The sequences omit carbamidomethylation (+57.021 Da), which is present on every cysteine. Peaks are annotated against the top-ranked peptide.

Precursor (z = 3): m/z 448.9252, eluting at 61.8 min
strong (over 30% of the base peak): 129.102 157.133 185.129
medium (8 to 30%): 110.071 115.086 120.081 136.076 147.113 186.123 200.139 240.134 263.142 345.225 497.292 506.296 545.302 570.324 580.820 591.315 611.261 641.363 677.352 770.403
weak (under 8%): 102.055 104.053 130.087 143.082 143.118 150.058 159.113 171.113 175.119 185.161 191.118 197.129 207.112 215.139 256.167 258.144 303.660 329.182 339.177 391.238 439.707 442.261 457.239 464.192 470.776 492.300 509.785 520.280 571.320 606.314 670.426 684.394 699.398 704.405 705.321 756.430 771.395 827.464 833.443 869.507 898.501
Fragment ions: 102.055 E immonium, 104.053 M immonium, 150.058 y1, 157.133 a2, 185.129 b2, 256.167 b3, 263.142 y2, 329.182 int(AEK), 391.238 y3, 509.785 y9^2, 520.280 y4, 545.302 y10^2, 580.820 y11^2, 591.315 y5, 641.363 b7, 704.405 y6, 833.443 y7
Hits:
- ALAAGKEIAEKLM [confident]
Modified residues: none
Monoisotopic mass: 1343.7483 Da
Explained intensity: 41%
Bond coverage: 10 of 12
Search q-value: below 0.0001
Observed mass: 1343.754 Da

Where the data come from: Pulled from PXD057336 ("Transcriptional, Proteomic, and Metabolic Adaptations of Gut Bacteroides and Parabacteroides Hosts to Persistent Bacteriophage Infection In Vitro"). Proteolytic enzyme: trypsin. How were the spectra acquired? On Orbitrap Exploris 480, using HCD.